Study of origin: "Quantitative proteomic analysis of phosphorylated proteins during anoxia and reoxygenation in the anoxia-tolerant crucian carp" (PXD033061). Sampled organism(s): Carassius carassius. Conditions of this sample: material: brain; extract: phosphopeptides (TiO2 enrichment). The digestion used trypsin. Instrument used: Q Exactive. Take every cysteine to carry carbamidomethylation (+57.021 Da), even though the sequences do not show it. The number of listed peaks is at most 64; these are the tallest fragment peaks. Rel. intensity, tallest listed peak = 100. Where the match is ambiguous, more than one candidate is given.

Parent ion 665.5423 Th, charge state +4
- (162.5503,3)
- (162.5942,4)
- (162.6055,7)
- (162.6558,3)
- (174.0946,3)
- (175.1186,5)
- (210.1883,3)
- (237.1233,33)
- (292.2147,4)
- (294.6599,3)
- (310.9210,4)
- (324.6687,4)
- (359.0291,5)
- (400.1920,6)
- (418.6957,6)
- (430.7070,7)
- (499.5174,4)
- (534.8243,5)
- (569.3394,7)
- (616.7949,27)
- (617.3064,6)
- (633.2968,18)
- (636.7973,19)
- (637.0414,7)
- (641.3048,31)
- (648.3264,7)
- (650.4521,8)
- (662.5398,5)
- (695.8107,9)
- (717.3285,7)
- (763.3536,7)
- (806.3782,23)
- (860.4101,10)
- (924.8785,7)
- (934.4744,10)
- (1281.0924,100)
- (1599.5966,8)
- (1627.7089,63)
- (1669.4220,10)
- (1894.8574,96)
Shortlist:
* RNEAYTAKPDEDLES[Phospho]PDSEEKR (confidence 90%)
PTMs: phosphorylation on S15
Chemical formula: C106H168N31O47P
Calculated mass: 2658.1446 Da
Error: -1.7 ppm
Cleavages seen: 8 of 21
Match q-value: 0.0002
Measured neutral mass: 2658.140 Da
Annotated peaks:
175.1186	y1
324.6687	y5^2
400.1920	b3
430.7070	y7^2
648.3264	y5
695.8107	b12^2
717.3285	b6-H2O
763.3536	y6
806.3782	b7
860.4101	y7
934.4744	b8
1627.7089	y14-H3PO4